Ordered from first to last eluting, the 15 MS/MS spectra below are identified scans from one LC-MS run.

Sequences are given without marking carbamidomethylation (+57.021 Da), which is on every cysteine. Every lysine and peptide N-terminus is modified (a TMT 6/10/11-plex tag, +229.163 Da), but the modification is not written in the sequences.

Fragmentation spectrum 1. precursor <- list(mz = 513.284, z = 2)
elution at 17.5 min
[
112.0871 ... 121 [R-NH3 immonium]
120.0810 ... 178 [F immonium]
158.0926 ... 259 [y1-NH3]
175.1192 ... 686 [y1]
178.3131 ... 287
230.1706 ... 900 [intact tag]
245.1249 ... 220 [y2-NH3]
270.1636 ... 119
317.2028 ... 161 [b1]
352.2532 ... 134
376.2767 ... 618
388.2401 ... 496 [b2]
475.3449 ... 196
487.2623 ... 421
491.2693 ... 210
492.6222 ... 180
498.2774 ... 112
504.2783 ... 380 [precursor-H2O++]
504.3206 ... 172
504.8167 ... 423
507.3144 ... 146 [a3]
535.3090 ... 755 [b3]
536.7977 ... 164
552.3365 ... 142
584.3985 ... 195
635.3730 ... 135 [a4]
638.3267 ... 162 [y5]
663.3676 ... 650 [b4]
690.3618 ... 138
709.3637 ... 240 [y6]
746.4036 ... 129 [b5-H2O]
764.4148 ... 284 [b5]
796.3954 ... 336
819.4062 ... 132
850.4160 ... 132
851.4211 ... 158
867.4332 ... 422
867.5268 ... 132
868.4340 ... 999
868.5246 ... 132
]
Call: SAFQTSR, 0.99
Calculated mass: 1024.5504 Da
Share of listed intensity explained: 50%
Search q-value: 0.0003

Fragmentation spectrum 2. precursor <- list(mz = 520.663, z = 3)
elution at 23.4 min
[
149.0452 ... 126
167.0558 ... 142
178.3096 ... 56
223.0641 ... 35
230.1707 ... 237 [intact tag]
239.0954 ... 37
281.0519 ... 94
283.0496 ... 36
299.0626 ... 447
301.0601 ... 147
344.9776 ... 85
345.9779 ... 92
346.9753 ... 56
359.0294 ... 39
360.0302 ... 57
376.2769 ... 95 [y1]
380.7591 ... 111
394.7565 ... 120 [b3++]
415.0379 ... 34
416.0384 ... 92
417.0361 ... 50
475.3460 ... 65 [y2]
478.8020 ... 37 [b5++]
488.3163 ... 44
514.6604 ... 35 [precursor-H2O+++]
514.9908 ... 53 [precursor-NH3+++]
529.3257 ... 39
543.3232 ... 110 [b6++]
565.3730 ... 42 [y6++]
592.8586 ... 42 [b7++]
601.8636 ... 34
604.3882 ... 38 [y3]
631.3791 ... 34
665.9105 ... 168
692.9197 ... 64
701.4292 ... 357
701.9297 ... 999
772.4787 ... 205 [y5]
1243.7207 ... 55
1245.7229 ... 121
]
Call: SNKPAEVK, 0.99
Calculated mass: 1558.9651 Da
Share of listed intensity explained: 23%
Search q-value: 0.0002

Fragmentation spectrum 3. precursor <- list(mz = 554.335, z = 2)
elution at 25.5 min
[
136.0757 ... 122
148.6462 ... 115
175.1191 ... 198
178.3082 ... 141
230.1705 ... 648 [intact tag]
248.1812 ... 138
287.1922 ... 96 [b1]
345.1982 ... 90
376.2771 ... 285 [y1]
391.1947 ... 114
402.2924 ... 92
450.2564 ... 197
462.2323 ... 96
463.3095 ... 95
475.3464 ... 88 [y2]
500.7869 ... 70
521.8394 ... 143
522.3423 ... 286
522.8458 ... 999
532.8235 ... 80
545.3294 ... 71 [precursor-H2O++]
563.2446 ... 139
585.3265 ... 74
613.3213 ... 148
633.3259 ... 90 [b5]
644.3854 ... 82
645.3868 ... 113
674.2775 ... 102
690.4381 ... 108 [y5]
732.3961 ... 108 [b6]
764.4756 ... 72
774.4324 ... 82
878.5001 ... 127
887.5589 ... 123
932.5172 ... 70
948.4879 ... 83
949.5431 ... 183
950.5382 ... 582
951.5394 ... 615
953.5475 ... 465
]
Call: GMGGTVK, 0.90
Calculated mass: 1106.6524 Da
Share of listed intensity explained: 20%
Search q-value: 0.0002

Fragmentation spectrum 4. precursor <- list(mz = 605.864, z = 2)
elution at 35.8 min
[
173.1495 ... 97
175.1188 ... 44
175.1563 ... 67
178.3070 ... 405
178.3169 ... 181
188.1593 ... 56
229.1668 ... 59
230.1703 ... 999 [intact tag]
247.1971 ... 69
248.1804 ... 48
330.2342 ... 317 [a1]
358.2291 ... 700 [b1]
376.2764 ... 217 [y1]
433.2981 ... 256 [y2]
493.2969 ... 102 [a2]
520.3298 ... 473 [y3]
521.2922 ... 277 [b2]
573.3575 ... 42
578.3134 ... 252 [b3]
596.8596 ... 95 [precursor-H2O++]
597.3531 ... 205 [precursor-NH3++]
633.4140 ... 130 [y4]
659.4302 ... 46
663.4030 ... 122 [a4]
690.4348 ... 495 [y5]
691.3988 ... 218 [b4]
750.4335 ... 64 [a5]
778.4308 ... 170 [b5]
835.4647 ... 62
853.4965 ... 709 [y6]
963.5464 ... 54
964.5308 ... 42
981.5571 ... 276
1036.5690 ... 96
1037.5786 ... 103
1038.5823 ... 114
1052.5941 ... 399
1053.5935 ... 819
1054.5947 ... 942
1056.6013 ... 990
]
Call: QYGLSGK, 0.99
Calculated mass: 1209.7123 Da
Share of listed intensity explained: 54%
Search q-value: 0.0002

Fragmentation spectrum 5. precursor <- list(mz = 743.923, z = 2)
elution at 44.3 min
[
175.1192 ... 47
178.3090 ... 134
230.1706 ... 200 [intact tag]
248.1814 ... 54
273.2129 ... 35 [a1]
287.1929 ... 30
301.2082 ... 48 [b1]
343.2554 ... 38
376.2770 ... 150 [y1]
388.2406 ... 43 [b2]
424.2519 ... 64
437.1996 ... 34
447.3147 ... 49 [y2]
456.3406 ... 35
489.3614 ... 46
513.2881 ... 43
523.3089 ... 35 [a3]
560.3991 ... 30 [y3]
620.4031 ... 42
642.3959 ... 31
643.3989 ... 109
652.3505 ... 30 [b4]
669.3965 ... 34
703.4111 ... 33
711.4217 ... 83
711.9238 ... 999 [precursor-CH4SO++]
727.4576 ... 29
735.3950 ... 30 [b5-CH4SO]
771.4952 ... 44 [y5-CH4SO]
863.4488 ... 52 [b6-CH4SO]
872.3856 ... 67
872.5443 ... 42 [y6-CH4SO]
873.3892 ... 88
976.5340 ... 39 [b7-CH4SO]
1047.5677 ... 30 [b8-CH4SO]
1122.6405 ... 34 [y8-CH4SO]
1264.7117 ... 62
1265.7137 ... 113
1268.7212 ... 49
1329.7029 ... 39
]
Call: ASYTM[Oxidation]QLAK, 0.90
Calculated mass: 1485.8267 Da
Share of listed intensity explained: 59%
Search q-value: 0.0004

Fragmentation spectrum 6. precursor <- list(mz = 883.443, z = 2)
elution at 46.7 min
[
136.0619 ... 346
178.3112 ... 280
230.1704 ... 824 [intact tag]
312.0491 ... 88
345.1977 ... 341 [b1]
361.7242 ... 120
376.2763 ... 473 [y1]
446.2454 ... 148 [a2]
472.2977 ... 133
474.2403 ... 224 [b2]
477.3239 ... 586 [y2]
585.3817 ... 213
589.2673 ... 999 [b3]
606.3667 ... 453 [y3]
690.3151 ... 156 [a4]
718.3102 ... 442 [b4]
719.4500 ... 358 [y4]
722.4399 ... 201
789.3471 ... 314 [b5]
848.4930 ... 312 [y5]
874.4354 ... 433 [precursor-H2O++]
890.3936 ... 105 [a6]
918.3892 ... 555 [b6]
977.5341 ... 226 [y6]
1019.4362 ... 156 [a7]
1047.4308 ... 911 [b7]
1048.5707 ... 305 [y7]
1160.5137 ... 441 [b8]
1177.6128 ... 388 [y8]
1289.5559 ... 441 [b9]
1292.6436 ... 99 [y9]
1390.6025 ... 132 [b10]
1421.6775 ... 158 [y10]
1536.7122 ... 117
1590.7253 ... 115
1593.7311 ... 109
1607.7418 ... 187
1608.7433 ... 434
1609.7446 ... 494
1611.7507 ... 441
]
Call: DEDEAEEIETK, 0.99
Calculated mass: 1764.8671 Da
Share of listed intensity explained: 75%
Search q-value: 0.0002
Protein's organism: Arabidopsis thaliana

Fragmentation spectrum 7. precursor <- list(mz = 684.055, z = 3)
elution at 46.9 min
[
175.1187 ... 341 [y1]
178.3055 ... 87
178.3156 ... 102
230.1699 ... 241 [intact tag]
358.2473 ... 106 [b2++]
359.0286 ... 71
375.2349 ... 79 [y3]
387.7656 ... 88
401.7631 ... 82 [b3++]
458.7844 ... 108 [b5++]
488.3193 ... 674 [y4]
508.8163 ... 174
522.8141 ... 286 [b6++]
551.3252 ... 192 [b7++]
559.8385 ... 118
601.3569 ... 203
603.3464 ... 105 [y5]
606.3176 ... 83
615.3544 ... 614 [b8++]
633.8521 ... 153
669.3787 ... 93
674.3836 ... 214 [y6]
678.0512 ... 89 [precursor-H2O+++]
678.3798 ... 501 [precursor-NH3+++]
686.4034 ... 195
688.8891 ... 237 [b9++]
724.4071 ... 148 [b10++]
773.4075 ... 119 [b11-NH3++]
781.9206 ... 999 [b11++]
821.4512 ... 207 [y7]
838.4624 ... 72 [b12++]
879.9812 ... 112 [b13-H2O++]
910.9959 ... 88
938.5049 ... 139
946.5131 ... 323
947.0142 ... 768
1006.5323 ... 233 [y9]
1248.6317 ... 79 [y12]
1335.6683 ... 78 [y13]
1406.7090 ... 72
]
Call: KQSGGQGQFADITVR, 0.99
Calculated mass: 2049.1373 Da
Share of listed intensity explained: 68%
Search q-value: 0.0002

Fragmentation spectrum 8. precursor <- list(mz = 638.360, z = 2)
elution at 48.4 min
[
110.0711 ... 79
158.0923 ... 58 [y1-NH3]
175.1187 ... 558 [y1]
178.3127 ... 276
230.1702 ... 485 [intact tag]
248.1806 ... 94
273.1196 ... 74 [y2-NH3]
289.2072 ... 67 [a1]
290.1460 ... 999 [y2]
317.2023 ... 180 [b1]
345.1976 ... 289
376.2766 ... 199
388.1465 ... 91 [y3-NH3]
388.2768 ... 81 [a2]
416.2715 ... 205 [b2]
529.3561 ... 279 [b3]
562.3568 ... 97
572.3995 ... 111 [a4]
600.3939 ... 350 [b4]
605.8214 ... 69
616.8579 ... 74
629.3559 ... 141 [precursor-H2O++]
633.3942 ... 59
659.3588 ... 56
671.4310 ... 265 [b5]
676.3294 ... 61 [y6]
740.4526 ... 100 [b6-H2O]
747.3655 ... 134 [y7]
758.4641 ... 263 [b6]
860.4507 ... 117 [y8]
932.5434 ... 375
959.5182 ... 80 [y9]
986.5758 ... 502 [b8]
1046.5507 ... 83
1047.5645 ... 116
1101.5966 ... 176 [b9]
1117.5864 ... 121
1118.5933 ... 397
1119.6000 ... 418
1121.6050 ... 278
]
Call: SVLAASIDDR, 0.99
Calculated mass: 1274.7033 Da
Share of listed intensity explained: 64%
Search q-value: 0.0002

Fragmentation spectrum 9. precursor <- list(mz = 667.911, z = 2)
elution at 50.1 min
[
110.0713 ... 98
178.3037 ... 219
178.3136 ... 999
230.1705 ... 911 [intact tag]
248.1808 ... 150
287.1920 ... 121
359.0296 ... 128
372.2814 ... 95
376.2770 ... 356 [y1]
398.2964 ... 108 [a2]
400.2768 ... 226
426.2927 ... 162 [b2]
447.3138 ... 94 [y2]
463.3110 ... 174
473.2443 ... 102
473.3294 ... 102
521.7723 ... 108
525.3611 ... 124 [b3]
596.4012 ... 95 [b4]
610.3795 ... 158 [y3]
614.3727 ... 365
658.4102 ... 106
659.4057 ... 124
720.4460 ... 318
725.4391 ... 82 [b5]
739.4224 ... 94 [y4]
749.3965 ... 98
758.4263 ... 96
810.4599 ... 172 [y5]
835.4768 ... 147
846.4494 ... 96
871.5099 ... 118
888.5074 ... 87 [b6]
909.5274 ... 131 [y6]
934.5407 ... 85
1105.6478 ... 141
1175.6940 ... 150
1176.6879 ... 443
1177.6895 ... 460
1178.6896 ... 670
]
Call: PVVAEYAK, 0.99
Calculated mass: 1333.8011 Da
Share of listed intensity explained: 30%
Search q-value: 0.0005
Further peaks fit a co-eluting peptide: GLVDSGISK, 2+, precursor 667.41. Ions: b2 400.2768, y2 463.3110, b4 614.3727, y5 720.4460, b6 758.4263, y6 835.4768, b7 871.5099, y7 934.5407

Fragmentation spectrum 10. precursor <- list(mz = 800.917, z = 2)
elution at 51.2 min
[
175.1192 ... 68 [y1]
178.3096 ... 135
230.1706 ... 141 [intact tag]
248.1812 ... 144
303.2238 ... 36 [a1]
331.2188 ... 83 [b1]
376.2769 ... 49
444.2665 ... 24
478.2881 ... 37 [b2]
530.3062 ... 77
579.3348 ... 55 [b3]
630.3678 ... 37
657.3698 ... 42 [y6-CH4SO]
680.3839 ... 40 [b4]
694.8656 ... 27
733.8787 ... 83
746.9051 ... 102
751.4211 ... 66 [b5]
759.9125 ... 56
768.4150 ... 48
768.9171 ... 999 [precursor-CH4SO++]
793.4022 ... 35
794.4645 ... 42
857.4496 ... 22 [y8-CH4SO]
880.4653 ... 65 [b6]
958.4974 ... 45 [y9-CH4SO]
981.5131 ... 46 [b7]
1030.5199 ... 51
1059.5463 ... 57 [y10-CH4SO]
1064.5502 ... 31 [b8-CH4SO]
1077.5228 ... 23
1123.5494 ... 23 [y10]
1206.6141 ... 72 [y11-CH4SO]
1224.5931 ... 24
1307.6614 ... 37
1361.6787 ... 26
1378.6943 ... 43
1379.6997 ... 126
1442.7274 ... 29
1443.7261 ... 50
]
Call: TFTTAETM[Oxidation]LNAR, 0.99
Calculated mass: 1599.8129 Da
Share of listed intensity explained: 60%
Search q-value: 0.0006

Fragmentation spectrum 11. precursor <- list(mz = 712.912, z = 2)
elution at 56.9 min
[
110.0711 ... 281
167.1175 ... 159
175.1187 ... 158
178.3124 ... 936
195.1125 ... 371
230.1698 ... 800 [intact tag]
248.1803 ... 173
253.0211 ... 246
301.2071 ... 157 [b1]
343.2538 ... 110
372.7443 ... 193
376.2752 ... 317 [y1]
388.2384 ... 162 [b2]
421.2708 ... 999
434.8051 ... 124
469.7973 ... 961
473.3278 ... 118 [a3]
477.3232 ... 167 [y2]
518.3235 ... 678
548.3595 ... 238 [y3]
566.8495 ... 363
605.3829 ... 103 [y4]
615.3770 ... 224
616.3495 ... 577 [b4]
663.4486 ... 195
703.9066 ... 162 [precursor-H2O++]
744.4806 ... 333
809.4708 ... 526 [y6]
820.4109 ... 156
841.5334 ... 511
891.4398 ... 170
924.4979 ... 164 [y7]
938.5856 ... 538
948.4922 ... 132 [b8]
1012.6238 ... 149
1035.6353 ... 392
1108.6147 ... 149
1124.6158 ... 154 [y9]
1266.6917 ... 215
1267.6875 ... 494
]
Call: ASIDGFGATK, 0.99
Calculated mass: 1423.8077 Da
Share of listed intensity explained: 29%
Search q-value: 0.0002

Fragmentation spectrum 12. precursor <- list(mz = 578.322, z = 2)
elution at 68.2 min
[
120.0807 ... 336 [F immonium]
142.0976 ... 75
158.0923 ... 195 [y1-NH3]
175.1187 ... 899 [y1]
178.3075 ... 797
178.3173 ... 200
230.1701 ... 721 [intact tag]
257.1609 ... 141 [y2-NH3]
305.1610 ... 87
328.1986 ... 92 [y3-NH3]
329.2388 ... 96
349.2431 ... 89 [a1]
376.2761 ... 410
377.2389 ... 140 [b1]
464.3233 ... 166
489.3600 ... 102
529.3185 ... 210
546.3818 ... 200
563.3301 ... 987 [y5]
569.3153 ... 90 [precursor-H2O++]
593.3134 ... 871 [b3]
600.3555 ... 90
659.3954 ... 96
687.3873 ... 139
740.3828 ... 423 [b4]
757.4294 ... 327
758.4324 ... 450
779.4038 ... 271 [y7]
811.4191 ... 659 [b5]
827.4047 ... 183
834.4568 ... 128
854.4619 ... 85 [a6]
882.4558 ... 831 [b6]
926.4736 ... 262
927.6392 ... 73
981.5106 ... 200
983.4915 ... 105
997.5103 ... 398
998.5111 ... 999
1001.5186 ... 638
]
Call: FTDFAAVR, 0.99
Calculated mass: 1154.6287 Da
Share of listed intensity explained: 51%
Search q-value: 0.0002

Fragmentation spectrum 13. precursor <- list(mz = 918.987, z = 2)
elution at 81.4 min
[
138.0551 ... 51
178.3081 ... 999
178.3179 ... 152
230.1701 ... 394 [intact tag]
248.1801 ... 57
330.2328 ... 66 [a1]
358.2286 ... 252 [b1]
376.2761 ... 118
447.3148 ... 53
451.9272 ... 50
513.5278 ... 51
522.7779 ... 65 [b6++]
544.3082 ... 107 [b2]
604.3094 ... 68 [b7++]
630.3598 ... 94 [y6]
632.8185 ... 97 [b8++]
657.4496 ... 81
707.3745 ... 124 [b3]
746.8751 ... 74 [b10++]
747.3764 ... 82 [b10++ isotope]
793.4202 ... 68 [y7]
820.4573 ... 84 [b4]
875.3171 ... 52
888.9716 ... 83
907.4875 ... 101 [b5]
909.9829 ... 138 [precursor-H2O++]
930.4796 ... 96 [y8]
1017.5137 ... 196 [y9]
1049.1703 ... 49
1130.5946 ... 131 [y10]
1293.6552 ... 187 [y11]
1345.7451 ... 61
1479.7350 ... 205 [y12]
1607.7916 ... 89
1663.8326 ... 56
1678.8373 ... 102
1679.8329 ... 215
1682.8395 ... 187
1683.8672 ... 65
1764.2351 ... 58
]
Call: QWYLSHYGVELGR, 0.99
Calculated mass: 1835.9522 Da
Share of listed intensity explained: 50%
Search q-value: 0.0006
Protein's organism: Arabidopsis thaliana

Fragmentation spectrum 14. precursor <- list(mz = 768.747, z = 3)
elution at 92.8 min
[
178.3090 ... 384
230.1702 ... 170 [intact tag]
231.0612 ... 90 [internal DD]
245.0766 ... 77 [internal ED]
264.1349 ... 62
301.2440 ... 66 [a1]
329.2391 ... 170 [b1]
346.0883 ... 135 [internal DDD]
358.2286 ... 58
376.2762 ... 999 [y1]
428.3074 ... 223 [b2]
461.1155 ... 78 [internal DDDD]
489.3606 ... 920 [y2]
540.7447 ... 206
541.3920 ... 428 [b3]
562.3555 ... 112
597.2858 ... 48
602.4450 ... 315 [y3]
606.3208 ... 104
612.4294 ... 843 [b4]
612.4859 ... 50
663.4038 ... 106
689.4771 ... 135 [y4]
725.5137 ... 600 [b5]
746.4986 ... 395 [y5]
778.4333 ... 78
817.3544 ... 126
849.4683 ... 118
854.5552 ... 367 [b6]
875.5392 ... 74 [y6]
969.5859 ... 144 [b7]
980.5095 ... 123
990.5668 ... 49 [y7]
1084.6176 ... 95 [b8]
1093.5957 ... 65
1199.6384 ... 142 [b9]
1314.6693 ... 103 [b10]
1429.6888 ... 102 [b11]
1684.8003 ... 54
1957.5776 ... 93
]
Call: VVLALEDDDDDEGSLIK, 0.99
Calculated mass: 2303.2150 Da
Share of listed intensity explained: 79%
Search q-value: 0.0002

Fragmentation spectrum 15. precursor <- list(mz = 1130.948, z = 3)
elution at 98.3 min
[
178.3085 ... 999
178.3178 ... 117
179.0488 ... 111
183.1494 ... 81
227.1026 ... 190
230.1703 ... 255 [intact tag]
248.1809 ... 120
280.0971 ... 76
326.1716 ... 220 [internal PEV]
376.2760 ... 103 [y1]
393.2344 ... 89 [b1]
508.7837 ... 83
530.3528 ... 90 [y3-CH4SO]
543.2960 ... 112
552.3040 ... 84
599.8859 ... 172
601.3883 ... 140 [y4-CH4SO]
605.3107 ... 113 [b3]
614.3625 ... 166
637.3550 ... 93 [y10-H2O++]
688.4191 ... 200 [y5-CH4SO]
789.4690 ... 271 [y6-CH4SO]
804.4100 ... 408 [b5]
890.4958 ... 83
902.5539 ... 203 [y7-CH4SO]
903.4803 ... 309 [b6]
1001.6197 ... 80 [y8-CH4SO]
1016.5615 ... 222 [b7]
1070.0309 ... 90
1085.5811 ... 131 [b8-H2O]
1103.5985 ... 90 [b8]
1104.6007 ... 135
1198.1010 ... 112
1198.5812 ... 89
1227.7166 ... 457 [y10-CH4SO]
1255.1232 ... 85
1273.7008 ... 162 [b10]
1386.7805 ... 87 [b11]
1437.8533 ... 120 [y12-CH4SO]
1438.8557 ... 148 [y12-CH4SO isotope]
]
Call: YPDAQVISLGIGDTTEPIPEVITSAM[Oxidation]AK, 0.90
Calculated mass: 3389.8046 Da
Share of listed intensity explained: 58%
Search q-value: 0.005
Protein's organism: Arabidopsis thaliana

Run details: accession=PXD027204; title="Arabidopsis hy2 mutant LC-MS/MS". Sampled organism(s): Arabidopsis thaliana. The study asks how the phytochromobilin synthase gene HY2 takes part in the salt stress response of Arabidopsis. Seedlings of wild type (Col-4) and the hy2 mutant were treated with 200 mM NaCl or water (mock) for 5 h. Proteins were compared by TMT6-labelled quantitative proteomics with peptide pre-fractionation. Sample details: strain: Col-4; material: seedlings; genotype: wild type; medium: half-strength Murashige and Skoog, 1% sucrose, agar; fraction: 5. Digestion: trypsin. Acquisition: HCD on Orbitrap Fusion Lumos.